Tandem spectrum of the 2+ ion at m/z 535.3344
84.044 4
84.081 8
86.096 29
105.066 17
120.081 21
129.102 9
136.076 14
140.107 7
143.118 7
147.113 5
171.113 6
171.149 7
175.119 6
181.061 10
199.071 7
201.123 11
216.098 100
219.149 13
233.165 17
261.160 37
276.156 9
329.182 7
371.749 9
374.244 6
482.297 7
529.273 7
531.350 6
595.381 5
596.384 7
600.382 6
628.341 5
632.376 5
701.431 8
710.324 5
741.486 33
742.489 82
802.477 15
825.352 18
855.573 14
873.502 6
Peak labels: 147.113 is y1; 531.350 is y4; 741.486 is y6; 216.098 is b2; 329.182 is b3; 129.102 is y1-H2O; 199.071 is b2-NH3; 482.297 is internal PLSK[Propionyl]; 595.381 is internal PLSK[Propionyl]I; 84.044 is Imm-Q-NH3; 84.081 is Imm-K-NH3; 86.096 is Imm-L/I
First choice: SQIPLSK[Propionyl]IK
Assignment confidence: 90%
Monoisotopic mass: 1068.6543 Da
Precursor mass error: -0.0 ppm
Bonds covered: 4 of 8
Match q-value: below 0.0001
Protein match: X-ray repair cross-complementing protein 5 (XRCC5, P13010)
Position in protein: 526-534

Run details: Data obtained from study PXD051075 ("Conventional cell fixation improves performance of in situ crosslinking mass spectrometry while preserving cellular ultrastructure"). The study covers Escherichia coli and Homo sapiens. Recorded for this sample: strain: A549; material: cells; treatment: 4% formaldehyde fixation; dose: 1 mM labeling reagent; time: 30 min labeling; medium: Ham's F-12K with 10% FBS. Enzyme used for proteolysis: trypsin. Fragmentation: HCD; instrument: Orbitrap Eclipse.